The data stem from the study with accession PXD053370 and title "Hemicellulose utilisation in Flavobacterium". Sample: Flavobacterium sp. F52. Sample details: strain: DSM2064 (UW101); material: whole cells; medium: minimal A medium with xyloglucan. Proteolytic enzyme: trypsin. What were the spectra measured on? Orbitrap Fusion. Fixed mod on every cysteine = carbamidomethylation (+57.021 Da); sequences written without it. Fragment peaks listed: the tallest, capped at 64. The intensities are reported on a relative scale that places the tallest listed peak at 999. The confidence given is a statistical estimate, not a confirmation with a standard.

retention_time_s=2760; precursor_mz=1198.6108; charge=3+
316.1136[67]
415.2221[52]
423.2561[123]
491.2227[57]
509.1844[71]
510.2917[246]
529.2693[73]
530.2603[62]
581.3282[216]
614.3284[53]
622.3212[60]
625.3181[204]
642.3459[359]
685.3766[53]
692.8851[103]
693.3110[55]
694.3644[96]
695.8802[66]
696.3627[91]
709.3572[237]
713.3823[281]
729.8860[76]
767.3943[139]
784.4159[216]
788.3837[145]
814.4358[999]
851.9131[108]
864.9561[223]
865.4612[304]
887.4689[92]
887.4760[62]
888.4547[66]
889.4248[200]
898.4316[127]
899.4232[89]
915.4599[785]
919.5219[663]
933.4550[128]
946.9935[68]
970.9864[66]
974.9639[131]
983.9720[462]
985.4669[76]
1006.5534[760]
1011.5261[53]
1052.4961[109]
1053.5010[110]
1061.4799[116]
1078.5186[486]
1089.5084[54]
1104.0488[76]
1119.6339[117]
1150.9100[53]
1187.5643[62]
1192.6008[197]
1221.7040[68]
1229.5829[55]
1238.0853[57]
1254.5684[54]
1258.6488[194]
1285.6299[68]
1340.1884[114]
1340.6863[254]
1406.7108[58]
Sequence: ITEANIAAMYPVIADEYTPFYTLSPLQASYIK
Match confidence: confident, 99%
Mods: none
Formula: C168H253N35O50S
Calculated mass: 3592.8051 Da
Share of listed intensity explained: 72%
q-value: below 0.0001
Observed mass: 3592.811 Da
Order taken from the database: I1-A4, P11-I13, A14-Y17, P19-T22, P25-Q27, Y30-K32
Ions assigned: 814.4358 = y(14)++, 915.4599 = b(9), 1006.5534 = y(9), 919.5219 = y(8), 1078.5186 = b(10), 642.3459 = b(6), 865.4612 = y(15)++ isotope, 713.3823 = b(7), 1340.6863 = y(23)++ isotope, 510.2917 = y(4), 709.3572 = int(PFYTLS), 864.9561 = y(15)++, 784.4159 = b(8), 581.3282 = y(5), 625.3181 = b(6)-NH3, 1192.6008 = prec-H2O+++, 1258.6488 = y(22)++, 767.3943 = b(8)-NH3, 898.4316 = b(9)-NH3, 423.2561 = y(3), 1119.6339 = y(10), 1061.4799 = b(10)-NH3, 1340.1884 = y(23)++, 887.4689 = a(9), 696.3627 = b(7)-NH3, 1104.0488 = y(19)++, 529.2693 = b(5), 509.1844 = int(DEYT), 316.1136 = int(ADE), 622.3212 = int(PFYTL), 415.2221 = b(4)